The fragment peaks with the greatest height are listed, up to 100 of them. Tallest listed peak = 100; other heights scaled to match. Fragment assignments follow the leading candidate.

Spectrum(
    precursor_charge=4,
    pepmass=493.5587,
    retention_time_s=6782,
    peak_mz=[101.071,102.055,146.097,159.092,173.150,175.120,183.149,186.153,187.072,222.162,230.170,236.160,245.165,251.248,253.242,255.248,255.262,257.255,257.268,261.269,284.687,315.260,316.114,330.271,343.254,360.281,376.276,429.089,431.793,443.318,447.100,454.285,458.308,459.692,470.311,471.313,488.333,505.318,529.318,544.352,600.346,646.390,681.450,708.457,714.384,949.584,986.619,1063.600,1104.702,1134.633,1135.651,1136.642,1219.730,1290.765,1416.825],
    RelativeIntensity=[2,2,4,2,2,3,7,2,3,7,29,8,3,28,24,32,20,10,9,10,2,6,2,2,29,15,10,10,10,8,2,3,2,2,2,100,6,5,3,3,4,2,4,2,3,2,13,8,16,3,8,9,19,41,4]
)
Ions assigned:
y(1): 376.276
y(2): 505.318
y(3)(2+): 431.793
y(4)(2+): 488.333
y(5): 1104.702
y(6): 1219.730
y(7): 1290.765
b(1): 343.254
b(2): 471.313
b(4): 681.450
b(2)-NH3: 454.285
a(1): 315.260
a(2): 443.318
int(AD): 187.072
int(ADE): 316.114
immonium Q: 101.071
immonium E: 102.055
tag ion: 230.170
Best candidate: [+229.1629]-LQPLADEIK[+229.1629]EK[+229.1629] [99%]
Modifications: a TMT 6/10/11-plex tag on the N-terminus, a TMT 6/10/11-plex tag on K9 and a TMT 6/10/11-plex tag on K11 | Theoretical neutral mass: 1970.2021 Da | Error: +1.8 ppm | Bond coverage: 9 of 10 | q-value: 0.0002 | Protein match: Apolipoprotein A-Ib (A0A3Q2D4Y7) | Location: 238-248 | Organism: Cyprinodon variegatus | Neutral mass: 1970.206 Da | Order not shown by the fragments: P3-L4

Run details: The biological source of the sample is Cyprinodon variegatus. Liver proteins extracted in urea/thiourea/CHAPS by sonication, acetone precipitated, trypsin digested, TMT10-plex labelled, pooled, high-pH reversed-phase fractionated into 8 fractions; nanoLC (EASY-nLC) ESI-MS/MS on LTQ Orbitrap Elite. The protease here was trypsin. Mass spectrometer used: LTQ Orbitrap Elite.